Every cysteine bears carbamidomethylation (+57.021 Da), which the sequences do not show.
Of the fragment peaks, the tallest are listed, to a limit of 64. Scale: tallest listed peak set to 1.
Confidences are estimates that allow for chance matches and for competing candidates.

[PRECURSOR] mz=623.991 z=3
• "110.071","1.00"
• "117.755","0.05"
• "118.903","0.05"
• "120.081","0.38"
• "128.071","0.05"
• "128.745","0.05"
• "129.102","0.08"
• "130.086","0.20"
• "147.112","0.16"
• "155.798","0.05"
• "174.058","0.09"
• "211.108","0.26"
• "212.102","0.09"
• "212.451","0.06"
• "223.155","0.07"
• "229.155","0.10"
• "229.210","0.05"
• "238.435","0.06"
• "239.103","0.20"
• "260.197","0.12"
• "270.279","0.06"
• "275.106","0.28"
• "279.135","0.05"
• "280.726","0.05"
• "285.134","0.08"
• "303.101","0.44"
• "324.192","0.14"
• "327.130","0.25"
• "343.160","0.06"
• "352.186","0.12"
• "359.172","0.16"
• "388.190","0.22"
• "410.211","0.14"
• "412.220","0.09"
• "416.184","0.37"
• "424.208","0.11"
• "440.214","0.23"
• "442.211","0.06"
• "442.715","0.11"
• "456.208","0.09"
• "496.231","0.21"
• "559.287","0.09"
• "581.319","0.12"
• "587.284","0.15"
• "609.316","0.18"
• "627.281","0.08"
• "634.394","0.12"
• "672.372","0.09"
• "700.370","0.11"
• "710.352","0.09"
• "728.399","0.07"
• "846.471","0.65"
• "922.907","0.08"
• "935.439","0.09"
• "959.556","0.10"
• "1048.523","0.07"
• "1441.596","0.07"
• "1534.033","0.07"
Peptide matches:
  [Delta:H(2)C(2)]-M[Oxidation]ELPNFHIPDNLFLK: 0.90
Modifications: an acetaldehyde adduct on the N-terminus and oxidation on M1; Explained intensity: 72%; Backbone bonds with an ion: 9 of 14; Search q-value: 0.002; Neutral mass: 1868.951 Da; Stretches of unproven order: P4-N5, F6-H7, P9-D10, N11-F13
Fragment annotation:
• "110.071","1.00" (imm H)
• "117.755","0.05" (?)
• "118.903","0.05" (?)
• "120.081","0.38" (imm F)
• "128.071","0.05" (?)
• "128.745","0.05" (?)
• "129.102","0.08" (y1-H2O)
• "130.086","0.20" (y1-NH3)
• "147.112","0.16" (y1)
• "155.798","0.05" (?)
• "174.058","0.09" (b1)
• "211.108","0.26" (?)
• "212.102","0.09" (int. PN)
• "212.451","0.06" (?)
• "223.155","0.07" (?)
• "229.155","0.10" (?)
• "229.210","0.05" (?)
• "238.435","0.06" (?)
• "239.103","0.20" (b2-CH4SO)
• "260.197","0.12" (y2)
• "270.279","0.06" (?)
• "275.106","0.28" (a2)
• "279.135","0.05" (?)
• "280.726","0.05" (?)
• "285.134","0.08" (int. FH)
• "303.101","0.44" (b2)
• "324.192","0.14" (?)
• "327.130","0.25" (int. PDN)
• "343.160","0.06" (int. DNL)
• "352.186","0.12" (b3-CH4SO)
• "359.172","0.16" (int. PNF)
• "388.190","0.22" (a3)
• "410.211","0.14" (?)
• "412.220","0.09" (?)
• "416.184","0.37" (b3)
• "424.208","0.11" (?)
• "440.214","0.23" (int. IPDN)
• "442.211","0.06" (?)
• "442.715","0.11" (?)
• "456.208","0.09" (b7++)
• "496.231","0.21" (int. PNFH)
• "559.287","0.09" (?)
• "581.319","0.12" (?)
• "587.284","0.15" (int. PDNLF)
• "609.316","0.18" (int. PNFHI)
• "627.281","0.08" (b5)
• "634.394","0.12" (y5)
• "672.372","0.09" (?)
• "700.370","0.11" (int. PDNLFL)
• "710.352","0.09" (b6-CH4SO)
• "728.399","0.07" (?)
• "846.471","0.65" (y7)
• "922.907","0.08" (?)
• "935.439","0.09" (?)
• "959.556","0.10" (y8)
• "1048.523","0.07" (?)
• "1441.596","0.07" (?)
• "1534.033","0.07" (?)

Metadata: Proteolytic enzyme: trypsin. Measurements were performed with Q Exactive as the instrument.